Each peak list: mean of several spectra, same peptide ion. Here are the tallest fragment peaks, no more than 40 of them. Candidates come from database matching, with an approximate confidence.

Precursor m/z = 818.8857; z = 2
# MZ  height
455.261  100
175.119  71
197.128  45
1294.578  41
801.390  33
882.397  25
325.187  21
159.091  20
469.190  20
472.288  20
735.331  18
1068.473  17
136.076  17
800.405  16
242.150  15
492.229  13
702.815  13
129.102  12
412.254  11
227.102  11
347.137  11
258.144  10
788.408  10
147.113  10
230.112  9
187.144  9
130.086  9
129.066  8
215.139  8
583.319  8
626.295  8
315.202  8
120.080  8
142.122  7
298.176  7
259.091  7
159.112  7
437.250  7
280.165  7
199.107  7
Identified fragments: 120.080 immonium F | 129.102 y1-H2O | 130.086 y1-NH3 | 147.113 y1 | 159.091 immonium W | 187.144 a2 | 197.128 b2-H2O | 215.139 b2 | 258.144 y2-H2O | 315.202 a3 | 325.187 b3-H2O | 492.229 y4 | 702.815 y11-H2O(2+) | 735.331 y6 | 882.397 y7 | 1068.473 y8 | 1294.578 y10
Likeliest peptide: LTQPEWFGWSQ(deam)EK [0.99]
PTMs: deamidation on Q11
Monoisotopic mass: 1635.7569 Da
Bonds covered: 7 of 12
Source protein: Periplasmic oligopeptide-binding protein OppA (oppA, P23843)
Residues: 353-365
Organism: Escherichia coli

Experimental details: Sample source (organism): Escherichia coli. Fragmentation method: HCD.